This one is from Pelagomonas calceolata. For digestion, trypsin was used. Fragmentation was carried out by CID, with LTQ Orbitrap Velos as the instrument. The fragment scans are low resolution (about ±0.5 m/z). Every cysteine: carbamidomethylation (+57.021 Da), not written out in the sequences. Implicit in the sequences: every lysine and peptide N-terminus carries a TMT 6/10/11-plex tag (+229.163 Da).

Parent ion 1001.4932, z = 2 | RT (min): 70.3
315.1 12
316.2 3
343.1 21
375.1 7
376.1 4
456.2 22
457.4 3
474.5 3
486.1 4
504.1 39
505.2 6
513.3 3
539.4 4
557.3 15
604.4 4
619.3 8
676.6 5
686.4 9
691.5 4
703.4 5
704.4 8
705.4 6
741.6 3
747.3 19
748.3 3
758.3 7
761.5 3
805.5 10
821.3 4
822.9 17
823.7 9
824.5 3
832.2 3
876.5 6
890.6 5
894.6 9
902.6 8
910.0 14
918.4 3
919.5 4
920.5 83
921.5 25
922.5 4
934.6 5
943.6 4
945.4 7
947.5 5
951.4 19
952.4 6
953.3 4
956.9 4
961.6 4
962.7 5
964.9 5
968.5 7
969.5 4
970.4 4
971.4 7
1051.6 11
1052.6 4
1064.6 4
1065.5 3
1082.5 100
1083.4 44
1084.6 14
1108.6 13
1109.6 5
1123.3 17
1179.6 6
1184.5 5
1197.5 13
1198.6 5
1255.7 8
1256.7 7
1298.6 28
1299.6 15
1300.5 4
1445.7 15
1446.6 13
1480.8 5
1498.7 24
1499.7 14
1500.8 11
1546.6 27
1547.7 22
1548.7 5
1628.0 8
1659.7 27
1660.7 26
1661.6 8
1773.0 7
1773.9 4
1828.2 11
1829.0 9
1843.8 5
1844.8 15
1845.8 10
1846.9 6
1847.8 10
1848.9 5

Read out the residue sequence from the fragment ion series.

The uncharged mass of the precursor at m/z 1001.4932 (2+) is 2000.972 Da.

The y ladder begins at 19.018 (water plus a proton) and is read from the C-terminus:
y ion 375.1: +356.1 = a stretch of undetermined residues
y ion 504.1: +129.0 = E
y ion 619.3: +115.2 = D
y ion 747.3: +128.0 = a gap (could be Q, or A + G, in either order)
y ion 894.6: +147.3 = F
y ion 951.4: +56.8 = G
y ion 1082.5: +131.1 = M
y ion 1197.5: +115.0 = D
y ion 1298.6: +101.1 = T
y ion 1445.7: +147.1 = F
y ion 1546.6: +100.9 = T
y ion 1659.7: +113.1 = L/I
Last y ion to MH+: 342.3 = L/I with the terminal +229.16

Stepping through the b ions from the N-terminus, beginning from a proton (1.007):
b1 343.1: +342.1 = L/I with the terminal +229.16
b2 456.2: +113.1 = L/I
b3 557.3: +101.1 = T
b4 704.4: +147.1 = F
b5 805.5: +101.1 = T
b6 920.5: +115.0 = D
b7 1051.6: +131.1 = M
b8 1108.6: +57.0 = G
b9 1255.7: +147.1 = F
b ion 1498.7: +243.0 = a gap (could be D + Q, or E + N, or G + W, or R + S, in either order)

Combined: LLTFTDMGF[gap 128.0]DE[gap 356.1]. These steps give only the mass of each gap. I and L are not distinguished.

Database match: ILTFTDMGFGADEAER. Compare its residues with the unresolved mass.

GA weighs 128.059, for the gap of 128.0.
AER weighs 356.181, for the gap of 356.1.
Total: 2000.972 Da calculated, 2000.972 Da from the precursor.

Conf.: 99%
Interpreted peaks: 315.1 a1+, 343.1 b1+, 375.1 y3+, 456.2 b2+, 457.4 b2+ 13C, 504.1 y4+, 505.2 y4+ 13C, 539.4 b3-H2O+, 557.3 b3+, 619.3 y5+, 676.6 a4+, 686.4 b4-H2O+, 704.4 b4+, 747.3 y7+, 748.3 y7+ 13C, 805.5 b5+, 894.6 y8+, 902.6 b6-H2O+, 920.5 b6+, 921.5 b6+ 13C, 951.4 y9+, 952.4 y9+ 13C, 1051.6 b7+, 1052.6 b7+ 13C, 1082.5 y10+, 1083.4 y10+ 13C, 1108.6 b8+, 1109.6 b8+ 13C, 1197.5 y11+, 1198.6 y11+ 13C, 1255.7 b9+, 1256.7 b9+ 13C, 1298.6 y12+, 1299.6 y12+ 13C, 1445.7 y13+, 1446.6 y13+ 13C, 1480.8 b12-H2O+, 1498.7 b12+, 1499.7 b12+ 13C, 1546.6 y14+, 1547.7 y14+ 13C, 1659.7 y15+, 1660.7 y15+ 13C